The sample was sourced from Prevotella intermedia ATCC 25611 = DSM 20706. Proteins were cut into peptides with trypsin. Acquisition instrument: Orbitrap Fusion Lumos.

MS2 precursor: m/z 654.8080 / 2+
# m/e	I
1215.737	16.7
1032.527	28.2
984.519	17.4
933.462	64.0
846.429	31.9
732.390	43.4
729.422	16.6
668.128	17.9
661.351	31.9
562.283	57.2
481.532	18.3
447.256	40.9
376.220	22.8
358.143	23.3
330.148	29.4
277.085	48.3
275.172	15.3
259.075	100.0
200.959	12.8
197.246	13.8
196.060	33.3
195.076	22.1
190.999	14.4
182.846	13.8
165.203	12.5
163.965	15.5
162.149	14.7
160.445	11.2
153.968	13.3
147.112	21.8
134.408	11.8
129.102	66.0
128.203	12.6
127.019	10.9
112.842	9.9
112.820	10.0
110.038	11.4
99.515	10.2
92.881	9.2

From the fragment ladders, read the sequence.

The 2+ precursor at m/z 654.8080 corresponds to a neutral mass of 1307.601 Da.

y ions: C-terminus first, starting mass water plus a proton (19.018):
y1 147.112: +128.094 = K
y2 275.172: +128.060 = Q
y3 376.220: +101.048 = T
y4 447.256: +71.036 = A
y5 562.283: +115.027 = D
y6 661.351: +99.068 = V
y7 732.390: +71.039 = A
y8 846.429: +114.039 = N
y9 933.462: +87.033 = S
y10 1032.527: +99.065 = V
Delta (MH+ - last y): 276.08 = a gap that may be E + M(+15.99) (this step gives no order)

That gives [276.08 Da]VSNAVDATQK; these steps do not settle the rest.

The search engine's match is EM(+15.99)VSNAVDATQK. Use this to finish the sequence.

276.08 = EM(+15.99) (calculated 276.078)
Calculated mass 1307.603 Da; observed 1307.601 Da.

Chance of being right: 0.99
What each peak is:
147.112,y1+
275.172,y2+
376.220,y3+
447.256,y4+
562.283,y5+
661.351,y6+
732.390,y7+
846.429,y8+
933.462,y9+
1032.527,y10+
277.085,b2+
129.102,y1-H2O+
259.075,b2-H2O+
358.143,b3-H2O+